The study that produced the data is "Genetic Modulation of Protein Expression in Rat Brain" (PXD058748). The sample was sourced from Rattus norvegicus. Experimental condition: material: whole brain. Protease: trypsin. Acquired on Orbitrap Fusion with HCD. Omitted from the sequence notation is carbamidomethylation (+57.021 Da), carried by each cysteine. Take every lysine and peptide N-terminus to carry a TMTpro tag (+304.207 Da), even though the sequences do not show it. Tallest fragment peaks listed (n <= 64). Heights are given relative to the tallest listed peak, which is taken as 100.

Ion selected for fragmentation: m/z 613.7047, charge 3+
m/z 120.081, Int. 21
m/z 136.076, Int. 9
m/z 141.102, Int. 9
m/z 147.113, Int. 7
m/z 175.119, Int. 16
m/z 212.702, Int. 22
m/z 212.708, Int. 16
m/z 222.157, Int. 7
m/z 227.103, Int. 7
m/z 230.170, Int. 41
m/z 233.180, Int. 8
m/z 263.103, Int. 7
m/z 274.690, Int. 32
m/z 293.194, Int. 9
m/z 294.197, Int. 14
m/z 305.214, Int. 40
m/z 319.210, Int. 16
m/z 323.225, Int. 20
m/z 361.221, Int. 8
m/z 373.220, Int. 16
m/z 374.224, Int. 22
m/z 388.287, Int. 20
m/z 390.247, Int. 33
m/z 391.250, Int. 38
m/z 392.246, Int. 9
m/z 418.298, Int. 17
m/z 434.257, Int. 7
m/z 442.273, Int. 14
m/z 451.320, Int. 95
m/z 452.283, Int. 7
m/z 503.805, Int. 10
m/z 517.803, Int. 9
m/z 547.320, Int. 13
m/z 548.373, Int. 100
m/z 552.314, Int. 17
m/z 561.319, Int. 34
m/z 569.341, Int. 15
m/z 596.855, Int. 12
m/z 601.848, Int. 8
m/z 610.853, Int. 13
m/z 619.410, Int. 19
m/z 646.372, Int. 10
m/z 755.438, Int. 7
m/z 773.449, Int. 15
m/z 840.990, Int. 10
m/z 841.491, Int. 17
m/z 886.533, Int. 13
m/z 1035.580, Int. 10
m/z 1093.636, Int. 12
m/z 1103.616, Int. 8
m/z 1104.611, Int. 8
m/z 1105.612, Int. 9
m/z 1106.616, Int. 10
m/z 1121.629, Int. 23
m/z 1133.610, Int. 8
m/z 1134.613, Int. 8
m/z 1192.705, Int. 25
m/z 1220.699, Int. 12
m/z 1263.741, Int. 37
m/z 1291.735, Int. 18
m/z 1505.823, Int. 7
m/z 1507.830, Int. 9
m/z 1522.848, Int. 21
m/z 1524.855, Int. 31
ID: LRESLMSVAPK, near certain, 99%
Molecular formula: C69[13C]14H145N17[15N]4O22S; Precursor error: -1.2 ppm; Bonds covered: 7 of 10; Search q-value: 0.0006; Precursor neutral mass: 1838.092 Da
Peak assignments: 548.373 = y2, 451.320 = y1, 305.214 = cleaved tag, 1263.741 = a9, 561.319 = b7^2, 274.690 = y2^2, 1192.705 = a8, 1121.629 = b7, 619.410 = y3, 1291.735 = b9, 552.314 = b7-H2O^2, 418.298 = b1, 773.449 = b4-NH3, 610.853 = b8^2, 886.533 = b5-NH3, 1093.636 = a7, 1220.699 = b8, 646.372 = b9^2, 1106.616 = b7-NH3 iso2, 1105.612 = b7-NH3 iso1, 517.803 = b6^2, 601.848 = b8-H2O^2, 1104.611 = b7-NH3, 1103.616 = b7-H2O, 452.283 = b5^2